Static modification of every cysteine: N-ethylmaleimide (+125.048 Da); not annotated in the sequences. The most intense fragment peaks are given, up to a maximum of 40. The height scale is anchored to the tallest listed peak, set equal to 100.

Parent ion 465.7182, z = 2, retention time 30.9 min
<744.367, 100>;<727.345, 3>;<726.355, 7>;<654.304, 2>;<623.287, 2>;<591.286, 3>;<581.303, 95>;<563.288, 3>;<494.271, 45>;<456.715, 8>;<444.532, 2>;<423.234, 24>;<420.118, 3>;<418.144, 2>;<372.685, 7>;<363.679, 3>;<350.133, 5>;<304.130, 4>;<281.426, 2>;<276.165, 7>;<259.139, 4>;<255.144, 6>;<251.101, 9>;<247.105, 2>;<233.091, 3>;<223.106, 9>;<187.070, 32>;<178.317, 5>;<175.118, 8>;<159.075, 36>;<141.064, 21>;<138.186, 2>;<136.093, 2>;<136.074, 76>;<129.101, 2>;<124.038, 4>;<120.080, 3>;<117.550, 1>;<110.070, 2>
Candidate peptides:
#1 GEYSAFTR - confident
Modified residues: none | Chemical formula: C41H59N11O14 | Error: -2.6 ppm | Matched intensity: 88% | Backbone bonds with an ion: 6 of 7 | Protein match: PITH domain-domain containing protein (FGENESH: predicted gene_2.143, A0A0K3C8C3) | Protein positions: 165-172 | Neutral mass: 929.422 Da | Residues whose order the peaks leave open: G1-E2
Fragment annotation: 120.080 (imm F) | 136.074 (imm Y) | 159.075 (a2+) | 175.118 (y1+) | 187.070 (b2+) | 223.106 (internal YS-CO) | 233.091 (internal YS-H2O) | 251.101 (internal YS) | 259.139 (y2-NH3+) | 276.165 (y2+) | 350.133 (b3+) | 363.679 (y6-H2O++) | 372.685 (y6++) | 423.234 (y3+) | 456.715 (parent-H2O++) | 494.271 (y4+) | 563.288 (y5-H2O+) | 581.303 (y5+) | 726.355 (y6-H2O+) | 727.345 (y6-NH3+) | 744.367 (y6+)

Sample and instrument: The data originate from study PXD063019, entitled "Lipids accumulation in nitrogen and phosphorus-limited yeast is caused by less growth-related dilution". The study's record names Yarrowia lipolytica and Rhodotorula toruloides. Conditions of this sample: strain: IFO0880; material: cells; method: label-free data-dependent acquisition, Orbitrap Fusion Lumos. Digest: trypsin. Peptides were fragmented with HCD.